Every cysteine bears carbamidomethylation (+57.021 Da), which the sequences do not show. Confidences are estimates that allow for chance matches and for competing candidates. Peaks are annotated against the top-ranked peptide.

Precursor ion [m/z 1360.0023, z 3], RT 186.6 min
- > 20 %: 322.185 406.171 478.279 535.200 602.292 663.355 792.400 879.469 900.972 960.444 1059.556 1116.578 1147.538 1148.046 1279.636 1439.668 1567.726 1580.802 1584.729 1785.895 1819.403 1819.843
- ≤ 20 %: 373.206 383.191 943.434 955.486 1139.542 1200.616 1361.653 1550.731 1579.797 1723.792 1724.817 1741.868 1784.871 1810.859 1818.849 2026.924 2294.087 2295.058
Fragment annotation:
ion	m/z
y_2	322.185
y_4	478.279
y_6	663.355
y_7	792.400
y_10	1059.556
y_11	1116.578
y_12	1279.636
y_13	1439.668
y_14	1567.726
y_16	1723.792
y_17	1810.859
y_19	2026.924
y_22	2294.087
y_22^2	1147.538
b_4	406.171
b_6	602.292
b_9	960.444
b_16	1784.871
b_9-17	943.434
int PAVD	383.191
y_22^2 13C	1148.046
Interpretation: YGGQPVPNFPSK(+43.01)LQVEPAVDTSGVQCYGPGIEGQGVFR, 0.90
Modifications: carbamylation on K12; Calculated monoisotopic mass: 4076.9691 Da; Explained intensity: 65%; Cleavages seen: 16 of 37; From protein: Filamin-A (FLNA, P21333); Organism: Homo sapiens; Observed mass: 4076.985 Da; Order taken from the database: Y1-Q4, P5-V6, P7-F9, P10-E16, P17-V19, D20-T21, G23-V24, P29-I31, G33-Q34, G35-V36, F37-R38

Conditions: Sample species: Homo sapiens. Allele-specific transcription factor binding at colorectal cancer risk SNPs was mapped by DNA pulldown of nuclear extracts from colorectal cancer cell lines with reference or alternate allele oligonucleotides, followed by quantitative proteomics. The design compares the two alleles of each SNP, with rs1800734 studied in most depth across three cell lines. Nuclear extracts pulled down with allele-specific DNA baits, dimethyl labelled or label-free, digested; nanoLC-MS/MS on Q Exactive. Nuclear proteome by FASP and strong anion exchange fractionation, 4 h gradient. Conditions of this sample: strain: LoVo. Digested with trypsin. The method of fragmentation was HCD.